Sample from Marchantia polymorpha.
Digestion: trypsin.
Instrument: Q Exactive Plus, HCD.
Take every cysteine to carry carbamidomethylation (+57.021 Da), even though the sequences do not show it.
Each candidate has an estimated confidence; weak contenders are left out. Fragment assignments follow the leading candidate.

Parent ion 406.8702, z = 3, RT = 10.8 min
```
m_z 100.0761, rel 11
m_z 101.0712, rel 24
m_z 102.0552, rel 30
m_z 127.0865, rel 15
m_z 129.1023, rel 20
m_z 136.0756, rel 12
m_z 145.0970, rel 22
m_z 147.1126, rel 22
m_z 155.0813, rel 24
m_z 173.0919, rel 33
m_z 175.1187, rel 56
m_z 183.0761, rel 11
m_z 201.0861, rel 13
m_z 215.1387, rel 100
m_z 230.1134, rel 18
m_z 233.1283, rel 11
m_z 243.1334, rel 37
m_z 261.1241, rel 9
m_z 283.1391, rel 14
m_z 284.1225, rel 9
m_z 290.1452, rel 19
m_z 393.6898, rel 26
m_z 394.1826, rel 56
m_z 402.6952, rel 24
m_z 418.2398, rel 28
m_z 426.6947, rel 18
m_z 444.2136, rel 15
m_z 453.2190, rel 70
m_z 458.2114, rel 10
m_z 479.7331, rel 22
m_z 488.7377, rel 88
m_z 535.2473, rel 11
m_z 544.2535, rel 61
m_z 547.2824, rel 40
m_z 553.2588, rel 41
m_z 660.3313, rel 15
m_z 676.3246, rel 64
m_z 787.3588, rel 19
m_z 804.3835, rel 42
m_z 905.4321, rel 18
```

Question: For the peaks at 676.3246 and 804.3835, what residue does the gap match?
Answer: The separation is 128.0589, consistent with glutamine (Q) at residue mass 128.0586.

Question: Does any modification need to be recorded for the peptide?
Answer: No, nothing to report.

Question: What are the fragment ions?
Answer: imm Q = 101.0712, imm E = 102.0552, int(AT-CO) = 145.0970, int(AT-H2O) = 155.0813, int(AT) = 173.0919, y1 = 175.1187, int(EA-H2O) = 183.0761, int(EA) = 201.0861, a2 = 215.1387, int(TQ) = 230.1134, b2 = 243.1334, y2 = 290.1452, y6-H2O^2 = 393.6898, y6-NH3^2 = 394.1826, y6^2 = 402.6952, y3 = 418.2398, y7-H2O^2 = 444.2136, y7^2 = 453.2190, y8-H2O^2 = 479.7331, y8^2 = 488.7377, y9-H2O^2 = 544.2535, y4 = 547.2824, y9^2 = 553.2588, y5 = 676.3246, y6-NH3 = 787.3588, y6 = 804.3835, y7 = 905.4321

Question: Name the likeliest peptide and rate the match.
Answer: LEATQEEKDR
Assignment confidence: 0.99

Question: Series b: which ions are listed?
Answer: b2.